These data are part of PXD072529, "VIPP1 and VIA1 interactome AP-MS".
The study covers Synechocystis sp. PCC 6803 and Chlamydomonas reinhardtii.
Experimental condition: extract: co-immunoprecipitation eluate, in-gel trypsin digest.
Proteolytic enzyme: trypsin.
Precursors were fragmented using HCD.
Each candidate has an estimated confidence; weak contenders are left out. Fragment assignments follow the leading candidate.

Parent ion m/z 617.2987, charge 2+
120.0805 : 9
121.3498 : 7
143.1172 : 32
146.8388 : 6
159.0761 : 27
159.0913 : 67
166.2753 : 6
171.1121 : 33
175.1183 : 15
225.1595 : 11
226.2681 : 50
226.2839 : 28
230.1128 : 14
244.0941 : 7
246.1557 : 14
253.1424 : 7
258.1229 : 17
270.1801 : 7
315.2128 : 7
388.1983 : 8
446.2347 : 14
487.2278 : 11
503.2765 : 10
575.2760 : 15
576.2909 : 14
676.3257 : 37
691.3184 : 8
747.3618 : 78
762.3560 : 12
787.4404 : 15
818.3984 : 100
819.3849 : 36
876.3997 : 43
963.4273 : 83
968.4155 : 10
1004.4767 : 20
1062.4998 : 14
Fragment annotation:
175.1183  y_1 +R
246.1557  y_2 +A
446.2347  y_4 +AE
575.2760  y_5 +E
676.3257  y_6 +T
747.3618  y_7 +A
818.3984  y_8 +A
1004.4767  y_9 +W
159.0761  b_2 +TG
230.1128  b_3 +A
487.2278  b_5 +WA
258.1229  internal AW
159.0913  imm(W)
ID: TGAWAATEAEAR
Estimated confidence: 0.99
Elemental formula: C52H80N16O19
Theoretical neutral mass: 1232.5786 Da
Precursor error: +3.5 ppm
Explained intensity: 48%
Protein: acetyl-CoA carboxytransferase (CHLRE_12g519100v5, A8J646)
Organism: Chlamydomonas reinhardtii